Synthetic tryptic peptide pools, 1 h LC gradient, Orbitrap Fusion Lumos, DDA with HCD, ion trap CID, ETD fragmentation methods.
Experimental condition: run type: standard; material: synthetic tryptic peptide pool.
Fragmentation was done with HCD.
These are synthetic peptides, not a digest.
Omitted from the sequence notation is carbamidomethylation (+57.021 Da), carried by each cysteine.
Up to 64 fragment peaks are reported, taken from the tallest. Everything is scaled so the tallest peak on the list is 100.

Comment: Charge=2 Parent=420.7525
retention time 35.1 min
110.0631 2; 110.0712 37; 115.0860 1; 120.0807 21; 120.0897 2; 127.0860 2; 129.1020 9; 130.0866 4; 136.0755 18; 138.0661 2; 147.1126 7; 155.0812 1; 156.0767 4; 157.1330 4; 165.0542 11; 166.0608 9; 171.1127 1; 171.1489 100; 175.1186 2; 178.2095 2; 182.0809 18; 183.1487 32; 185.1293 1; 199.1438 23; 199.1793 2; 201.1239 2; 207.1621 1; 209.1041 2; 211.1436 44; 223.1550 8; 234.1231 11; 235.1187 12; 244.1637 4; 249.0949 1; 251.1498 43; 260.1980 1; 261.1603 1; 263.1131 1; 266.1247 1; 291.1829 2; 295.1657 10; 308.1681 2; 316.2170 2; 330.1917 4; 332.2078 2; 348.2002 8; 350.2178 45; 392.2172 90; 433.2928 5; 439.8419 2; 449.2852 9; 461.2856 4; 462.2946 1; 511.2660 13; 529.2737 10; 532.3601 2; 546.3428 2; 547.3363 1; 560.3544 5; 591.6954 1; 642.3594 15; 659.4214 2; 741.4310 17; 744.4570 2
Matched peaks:
182.0809: y1 +Y
295.1657: y2 +L
392.2172: y3 +P
529.2737: y4 +H
642.3594: y5 +L
741.4310: y6 +V
199.1438: b2 +VV
449.2852: b4 +LH
546.3428: b5 +P
659.4214: b6 +L
511.2660: y4-H2O
171.1489: a2
183.1487: internal PL-CO
211.1436: internal PL
223.1550: internal LH-CO
235.1187: internal HP
251.1498: internal LH
348.2002: internal LHP
350.2178: internal VLH
461.2856: internal LHPL
110.0712: H immonium
136.0755: Y immonium
462.2946: internal LHPL iso1
Interpretation: VVLHPLY (near certain, 99%)
Molecular formula: C42H65N9O9
Theoretical neutral mass: 839.4905 Da
Precursor error: -0.1 ppm
Share of listed intensity explained: 80%
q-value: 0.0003
Peptide ends: one end was not made by the enzyme
Order not shown by the fragments: none